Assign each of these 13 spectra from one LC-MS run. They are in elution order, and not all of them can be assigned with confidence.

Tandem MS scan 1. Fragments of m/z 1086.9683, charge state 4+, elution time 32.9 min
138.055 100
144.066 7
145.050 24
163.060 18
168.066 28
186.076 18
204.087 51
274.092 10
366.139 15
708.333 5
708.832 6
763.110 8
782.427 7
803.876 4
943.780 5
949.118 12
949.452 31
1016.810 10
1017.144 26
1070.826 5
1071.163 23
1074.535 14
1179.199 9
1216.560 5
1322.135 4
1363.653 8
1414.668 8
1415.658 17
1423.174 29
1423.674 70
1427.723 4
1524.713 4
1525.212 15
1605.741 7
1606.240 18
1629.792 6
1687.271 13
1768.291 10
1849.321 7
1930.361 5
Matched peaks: nothing assigned
Peptide candidates: no confident match

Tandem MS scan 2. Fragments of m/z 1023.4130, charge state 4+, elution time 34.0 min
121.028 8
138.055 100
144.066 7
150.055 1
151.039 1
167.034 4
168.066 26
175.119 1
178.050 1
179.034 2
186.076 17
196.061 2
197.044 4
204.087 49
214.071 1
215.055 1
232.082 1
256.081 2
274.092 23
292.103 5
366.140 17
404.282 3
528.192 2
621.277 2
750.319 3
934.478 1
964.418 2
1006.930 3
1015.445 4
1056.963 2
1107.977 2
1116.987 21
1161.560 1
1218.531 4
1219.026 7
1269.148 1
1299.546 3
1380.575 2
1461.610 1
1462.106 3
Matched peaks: ox HexNAc fragment 138.055; ox HexNAc fragment 144.066; ox HexNAc-2H2O 168.066; y1 175.119; ox HexNAc-H2O 186.076; ox HexNAc 204.087; ox HexHexNAc 366.140; b1 404.282; ox Hex2HexNAc 528.192; y6 621.277; y7 750.319; y9 964.418; Y0^2+ 1015.445; Y1^2+ 1116.987; Y2^2+ 1218.531; Y2^2+ M+1 1219.026; Y3^2+ 1299.546; Y4^2+ 1380.575; Y5^2+ 1461.610; Y5^2+ M+1 1462.106
Peptide candidates:
1) [TMTpro]-VNGSC[Carbamidomethyl]EDVDEC[Carbamidomethyl]ATGGR carrying about 2061 Da of N-glycan of unsettled composition (very likely)

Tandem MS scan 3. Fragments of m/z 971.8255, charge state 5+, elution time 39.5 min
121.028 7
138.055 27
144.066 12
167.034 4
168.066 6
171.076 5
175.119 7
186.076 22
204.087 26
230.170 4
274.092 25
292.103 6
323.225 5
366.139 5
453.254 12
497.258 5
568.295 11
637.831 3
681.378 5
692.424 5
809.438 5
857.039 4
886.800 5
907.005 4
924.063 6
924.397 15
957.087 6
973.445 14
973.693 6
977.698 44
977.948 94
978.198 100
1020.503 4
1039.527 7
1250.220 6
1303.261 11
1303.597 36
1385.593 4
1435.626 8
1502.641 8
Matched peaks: nothing assigned
Peptide candidates: no reliable match

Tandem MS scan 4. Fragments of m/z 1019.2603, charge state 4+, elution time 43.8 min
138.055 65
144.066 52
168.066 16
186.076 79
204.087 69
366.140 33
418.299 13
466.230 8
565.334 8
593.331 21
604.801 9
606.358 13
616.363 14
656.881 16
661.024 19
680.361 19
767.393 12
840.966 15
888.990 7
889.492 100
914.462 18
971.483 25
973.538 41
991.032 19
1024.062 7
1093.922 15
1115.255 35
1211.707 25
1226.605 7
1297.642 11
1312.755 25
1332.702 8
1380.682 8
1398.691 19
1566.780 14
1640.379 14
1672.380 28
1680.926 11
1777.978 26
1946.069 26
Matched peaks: nothing assigned
Peptide candidates: no peptide assigned

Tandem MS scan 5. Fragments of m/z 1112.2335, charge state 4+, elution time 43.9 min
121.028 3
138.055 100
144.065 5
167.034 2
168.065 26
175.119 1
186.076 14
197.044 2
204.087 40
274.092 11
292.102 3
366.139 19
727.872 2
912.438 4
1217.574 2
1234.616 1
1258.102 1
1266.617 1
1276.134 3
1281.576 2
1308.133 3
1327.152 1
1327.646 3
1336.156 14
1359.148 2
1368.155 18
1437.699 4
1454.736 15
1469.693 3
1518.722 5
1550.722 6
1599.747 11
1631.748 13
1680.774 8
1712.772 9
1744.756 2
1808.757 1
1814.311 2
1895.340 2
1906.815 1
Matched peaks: nothing assigned
Peptide candidates: no reliable match

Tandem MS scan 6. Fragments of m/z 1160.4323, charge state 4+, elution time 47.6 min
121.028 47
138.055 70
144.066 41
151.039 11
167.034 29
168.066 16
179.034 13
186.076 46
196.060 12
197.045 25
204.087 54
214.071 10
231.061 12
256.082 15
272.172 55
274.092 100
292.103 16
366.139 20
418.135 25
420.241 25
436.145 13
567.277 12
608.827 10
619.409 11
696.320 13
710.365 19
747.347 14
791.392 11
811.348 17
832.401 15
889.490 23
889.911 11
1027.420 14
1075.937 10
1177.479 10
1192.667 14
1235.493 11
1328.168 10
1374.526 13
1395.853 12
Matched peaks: nothing assigned
Peptide candidates: no confident match

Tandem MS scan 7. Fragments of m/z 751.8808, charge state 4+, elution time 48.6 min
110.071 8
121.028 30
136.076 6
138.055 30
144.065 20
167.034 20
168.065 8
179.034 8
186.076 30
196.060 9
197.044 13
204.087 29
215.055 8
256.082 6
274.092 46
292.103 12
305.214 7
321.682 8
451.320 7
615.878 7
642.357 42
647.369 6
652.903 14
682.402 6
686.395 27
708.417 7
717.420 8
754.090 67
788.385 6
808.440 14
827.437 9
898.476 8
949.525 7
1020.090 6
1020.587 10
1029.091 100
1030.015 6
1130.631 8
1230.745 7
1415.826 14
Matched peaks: nothing assigned
Peptide candidates: none found

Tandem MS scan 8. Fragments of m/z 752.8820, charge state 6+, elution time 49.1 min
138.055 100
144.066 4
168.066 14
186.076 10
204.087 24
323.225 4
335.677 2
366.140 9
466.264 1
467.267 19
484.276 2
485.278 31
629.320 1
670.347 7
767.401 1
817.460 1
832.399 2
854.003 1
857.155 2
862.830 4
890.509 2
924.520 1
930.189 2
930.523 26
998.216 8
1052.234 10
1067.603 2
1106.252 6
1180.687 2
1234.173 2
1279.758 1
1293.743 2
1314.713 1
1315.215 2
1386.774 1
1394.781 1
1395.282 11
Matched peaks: nothing assigned
Peptide candidates: not identified

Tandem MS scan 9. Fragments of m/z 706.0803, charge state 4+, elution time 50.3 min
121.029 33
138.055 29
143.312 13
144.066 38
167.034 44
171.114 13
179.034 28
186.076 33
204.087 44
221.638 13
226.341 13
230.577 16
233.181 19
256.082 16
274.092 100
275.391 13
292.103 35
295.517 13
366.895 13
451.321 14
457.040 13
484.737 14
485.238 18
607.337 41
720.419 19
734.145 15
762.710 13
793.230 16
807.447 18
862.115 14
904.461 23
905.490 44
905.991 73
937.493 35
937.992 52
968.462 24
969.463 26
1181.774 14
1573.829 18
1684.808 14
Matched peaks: nothing assigned
Peptide candidates: not identified

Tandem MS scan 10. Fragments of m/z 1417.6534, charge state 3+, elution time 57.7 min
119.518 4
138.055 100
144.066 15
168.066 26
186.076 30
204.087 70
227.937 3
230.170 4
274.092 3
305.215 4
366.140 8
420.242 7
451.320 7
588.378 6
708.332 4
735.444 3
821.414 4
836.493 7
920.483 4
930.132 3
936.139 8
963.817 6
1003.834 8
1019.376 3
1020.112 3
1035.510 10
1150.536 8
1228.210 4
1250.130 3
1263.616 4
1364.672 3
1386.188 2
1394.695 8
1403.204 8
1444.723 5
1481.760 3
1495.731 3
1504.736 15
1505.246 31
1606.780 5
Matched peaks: ox HexNAc fragment 138.055; ox HexNAc fragment 144.066; ox HexNAc-2H2O 168.066; ox HexNAc-H2O 186.076; ox HexNAc 204.087; tag ion 305.215; ox HexHexNAc 366.140; b1 420.242; y1 451.320; y2 588.378; b3 708.332; y3 735.444; b4 821.414; y4 836.493; b5 920.483; b6 1035.510; b7 1150.536; b8 1263.616; b9 1364.672; Y0^2+ 1403.204; Y1^2+ 1504.736; Y1^2+ M+1 1505.246
Peptide candidates:
1) [TMTpro]-DQC[Carbamidomethyl]IVDDITYNVNDTFHK[TMTpro] with an N-glycan of about 1445 Da, composition not settled, taking the precursor as the M+1 isotope peak (very likely)

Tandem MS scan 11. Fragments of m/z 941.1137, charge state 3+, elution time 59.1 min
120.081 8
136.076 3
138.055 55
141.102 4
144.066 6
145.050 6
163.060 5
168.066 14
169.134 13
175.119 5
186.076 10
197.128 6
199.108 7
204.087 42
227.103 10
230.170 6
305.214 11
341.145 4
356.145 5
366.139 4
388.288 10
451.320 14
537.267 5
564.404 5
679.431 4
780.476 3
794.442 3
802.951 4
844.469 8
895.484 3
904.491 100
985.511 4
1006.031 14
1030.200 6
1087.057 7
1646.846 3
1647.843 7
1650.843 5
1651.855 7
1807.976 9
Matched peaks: nothing assigned
Peptide candidates: no confident match

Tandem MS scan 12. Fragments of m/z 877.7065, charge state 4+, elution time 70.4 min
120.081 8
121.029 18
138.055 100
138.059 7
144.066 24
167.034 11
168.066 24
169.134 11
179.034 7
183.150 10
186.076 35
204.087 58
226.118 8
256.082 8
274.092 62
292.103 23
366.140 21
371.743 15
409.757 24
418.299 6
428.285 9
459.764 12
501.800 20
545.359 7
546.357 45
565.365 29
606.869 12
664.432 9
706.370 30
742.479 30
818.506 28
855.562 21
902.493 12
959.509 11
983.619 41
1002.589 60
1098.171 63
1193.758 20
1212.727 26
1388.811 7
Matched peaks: ox HexNAc fragment 138.055; ox HexNAc fragment 144.066; ox HexNAc-2H2O 168.066; ox HexNAc-H2O 186.076; ox HexNAc 204.087; int(QP) 226.118; ox NeuAc-H2O 274.092; ox NeuAc 292.103; ox HexHexNAc 366.140; y6^2+ 409.757; b1 418.299; y8^2+ 501.800; b2 546.357; y3 565.365; y10^2+ 606.869; y4 664.432; b4 742.479; y6 818.506; b5 855.562; b6 983.619; y8 1002.589; Y0^2+ 1098.171; b8 1193.758; y10 1212.727
Peptide candidates:
1) [TMTpro]-LQPVLQPLPS[Glycan:O-HexNAc2Hex2NeuAc2]PGVGGK[TMTpro] (very likely)
Theoretical neutral mass: 3506.7887 Da
Bonds covered: 9 of 15

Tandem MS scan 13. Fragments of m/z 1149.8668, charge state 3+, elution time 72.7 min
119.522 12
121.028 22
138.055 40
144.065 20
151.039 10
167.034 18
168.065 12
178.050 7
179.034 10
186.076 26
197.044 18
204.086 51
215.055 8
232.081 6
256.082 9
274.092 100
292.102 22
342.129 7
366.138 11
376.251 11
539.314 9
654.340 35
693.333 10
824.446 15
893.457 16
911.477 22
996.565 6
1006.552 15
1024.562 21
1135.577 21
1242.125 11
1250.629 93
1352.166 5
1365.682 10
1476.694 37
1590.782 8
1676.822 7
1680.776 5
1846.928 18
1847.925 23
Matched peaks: ox HexNAc fragment 138.055; ox HexNAc fragment 144.065; ox HexNAc-2H2O 168.065; ox HexNAc-H2O 186.076; ox HexNAc 204.086; ox NeuAc-H2O 274.092; ox NeuAc 292.102; int(PED) 342.129; ox HexHexNAc 366.138; b1 376.251; b2 539.314; b3 654.340; y6 693.333; b5 824.446; y8 893.457; b6 911.477; a7 996.565; b7-H2O 1006.552; b7 1024.562; y10 1135.577; Y1^2+ 1352.166; b10 1365.682; y13 1476.694; y15 1676.822; y17 1846.928; y17 M+1 1847.925
Peptide candidates:
1) [TMTpro]-AYDGLSLPEDIETVTASQMR with O-linked sugar of composition HexNAc1Hex1NeuAc2 (+947.323 Da); the site is not settled (very likely)

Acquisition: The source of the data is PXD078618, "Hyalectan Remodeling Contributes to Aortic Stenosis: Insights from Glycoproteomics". Sample source (organism): Homo sapiens. Glycoproteomic profiling of human aortic valve leaflets to study extracellular matrix and proteoglycan (hyalectan) remodeling in calcific aortic valve disease. Control valves from transplant donors were compared with noncalcified and calcified regions of diseased valves, multiplexed by TMTpro labelling with a pooled reference channel. The sample: material: aortic valve leaflet; extract: guanidine HCl extract, glycopeptide enriched (HILIC-Z); multiplexed groups: control valve, noncalcified and calcified regions of diseased valve, pooled reference. The sample was digested using trypsin. Fragmentation was carried out by HCD, with Orbitrap Ascend as the instrument.